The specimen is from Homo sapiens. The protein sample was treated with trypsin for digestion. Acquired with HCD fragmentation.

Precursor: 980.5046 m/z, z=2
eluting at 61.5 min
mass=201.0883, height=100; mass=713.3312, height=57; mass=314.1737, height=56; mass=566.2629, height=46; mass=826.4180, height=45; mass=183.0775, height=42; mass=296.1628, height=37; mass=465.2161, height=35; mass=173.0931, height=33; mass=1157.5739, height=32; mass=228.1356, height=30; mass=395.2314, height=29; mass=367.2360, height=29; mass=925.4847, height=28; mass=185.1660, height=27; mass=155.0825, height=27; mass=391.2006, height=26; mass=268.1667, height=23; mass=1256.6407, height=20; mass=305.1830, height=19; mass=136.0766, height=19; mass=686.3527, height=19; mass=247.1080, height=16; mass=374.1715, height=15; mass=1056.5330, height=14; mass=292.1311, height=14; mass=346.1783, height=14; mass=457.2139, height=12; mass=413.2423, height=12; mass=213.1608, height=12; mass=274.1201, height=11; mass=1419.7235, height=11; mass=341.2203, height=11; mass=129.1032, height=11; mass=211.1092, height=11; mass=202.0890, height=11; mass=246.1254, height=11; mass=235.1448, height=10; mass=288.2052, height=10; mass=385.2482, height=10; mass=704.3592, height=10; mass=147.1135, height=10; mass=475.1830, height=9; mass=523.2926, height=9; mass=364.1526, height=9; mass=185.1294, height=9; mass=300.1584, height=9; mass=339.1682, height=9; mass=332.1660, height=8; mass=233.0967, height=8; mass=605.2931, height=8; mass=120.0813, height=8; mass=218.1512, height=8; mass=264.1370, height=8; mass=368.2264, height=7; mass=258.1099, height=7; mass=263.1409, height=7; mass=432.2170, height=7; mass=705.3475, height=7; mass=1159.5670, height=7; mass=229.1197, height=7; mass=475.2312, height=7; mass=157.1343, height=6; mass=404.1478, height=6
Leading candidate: EALVQYVTMVIFTC[Carbamidomethyl]SAK
Chance of being right: 99%
Mods: carbamidomethylation on C14 | Matched intensity: 76% | Bonds covered: 15 of 16
Fragment annotation:
mass=201.0883, height=100 b2+; mass=713.3312, height=57 y6+; mass=314.1737, height=56 b3+; mass=566.2629, height=46 y5+; mass=826.4180, height=45 y7+; mass=183.0775, height=42 b2-H2O+; mass=296.1628, height=37 b3-H2O+; mass=465.2161, height=35 y4+; mass=173.0931, height=33 a2+; mass=1157.5739, height=32 y10+; mass=228.1356, height=30 VQ internal; mass=395.2314, height=29 b4-H2O+; mass=367.2360, height=29 ?; mass=925.4847, height=28 y8+; mass=185.1660, height=27 LV-CO internal; mass=155.0825, height=27 ?; mass=391.2006, height=26 VQY internal; mass=268.1667, height=23 ?; mass=1256.6407, height=20 y11+; mass=305.1830, height=19 y3+; mass=136.0766, height=19 immonium Y; mass=686.3527, height=19 b6-H2O+; mass=247.1080, height=16 ?; mass=374.1715, height=15 ?; mass=1056.5330, height=14 y9+; mass=292.1311, height=14 QY internal; mass=346.1783, height=14 ?; mass=457.2139, height=12 ?; mass=413.2423, height=12 b4+; mass=213.1608, height=12 LV internal; mass=274.1201, height=11 ?; mass=1419.7235, height=11 y12+; mass=341.2203, height=11 LVQ internal; mass=129.1032, height=11 y1-H2O+; mass=211.1092, height=11 ?; mass=202.0890, height=11 ?; mass=246.1254, height=11 ?; mass=235.1448, height=10 YV-CO internal; mass=288.2052, height=10 ?; mass=385.2482, height=10 a4+; mass=704.3592, height=10 b6+; mass=147.1135, height=10 y1+; mass=475.1830, height=9 ?; mass=523.2926, height=9 b5-H2O+; mass=364.1526, height=9 ?; mass=185.1294, height=9 AL internal; mass=300.1584, height=9 ?; mass=339.1682, height=9 ?; mass=332.1660, height=8 VTM internal; mass=233.0967, height=8 TM internal; mass=605.2931, height=8 ?; mass=120.0813, height=8 immonium F; mass=218.1512, height=8 y2+; mass=264.1370, height=8 QY-CO internal; mass=368.2264, height=7 ?; mass=258.1099, height=7 ?; mass=263.1409, height=7 YV internal; mass=432.2170, height=7 ?; mass=705.3475, height=7 ?; mass=1159.5670, height=7 ?; mass=229.1197, height=7 ?; mass=475.2312, height=7 ?; mass=157.1343, height=6 AL-CO internal; mass=404.1478, height=6 ?